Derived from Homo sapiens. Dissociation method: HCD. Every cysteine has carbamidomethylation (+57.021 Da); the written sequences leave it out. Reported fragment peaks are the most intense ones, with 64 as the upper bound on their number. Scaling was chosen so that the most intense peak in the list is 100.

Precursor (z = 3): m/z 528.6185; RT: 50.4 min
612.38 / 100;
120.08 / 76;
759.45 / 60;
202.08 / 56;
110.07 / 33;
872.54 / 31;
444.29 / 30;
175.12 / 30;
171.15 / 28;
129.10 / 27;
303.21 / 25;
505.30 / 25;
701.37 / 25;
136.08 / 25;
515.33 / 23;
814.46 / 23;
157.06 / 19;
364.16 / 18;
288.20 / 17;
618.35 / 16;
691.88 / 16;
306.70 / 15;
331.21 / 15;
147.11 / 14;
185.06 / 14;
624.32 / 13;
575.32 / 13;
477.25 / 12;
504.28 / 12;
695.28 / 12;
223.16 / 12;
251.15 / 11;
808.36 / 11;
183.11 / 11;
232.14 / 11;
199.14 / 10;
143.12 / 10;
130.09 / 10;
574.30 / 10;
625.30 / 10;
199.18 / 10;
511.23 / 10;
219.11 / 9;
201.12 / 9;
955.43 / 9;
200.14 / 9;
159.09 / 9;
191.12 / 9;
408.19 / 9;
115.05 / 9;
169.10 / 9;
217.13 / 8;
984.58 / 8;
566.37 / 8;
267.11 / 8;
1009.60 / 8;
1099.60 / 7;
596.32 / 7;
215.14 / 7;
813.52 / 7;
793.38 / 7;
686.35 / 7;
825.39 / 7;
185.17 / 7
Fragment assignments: y1 175.12, y2 232.14, y3 331.21, y4 444.29, y5 515.33, y6 612.38, y6 2+ 306.70, y7 759.45, y8 872.54, y9 1009.60, y9 2+ 505.30, y11 2+ 618.35, y12 2+ 691.88, b2 202.08, b7 825.39, b2-NH3 185.06, b6-NH3 695.28, b7-NH3 808.36, b8-NH3 955.43, int(PA) 169.10, int(HI-CO) 223.16, int(HI) 251.15, int(EH) 267.11, int(PEH) 364.16, int(PEHI) 477.25, int(FPEH) 511.23, int(PEHIF) 624.32, imm. H 110.07, imm. F 120.08
Proposed peptide: SNFPEHIFPALVGR (0.99)
Mass error: +5.1 ppm
Backbone bonds with an ion: 11 of 13
Observed mass: 1582.834 Da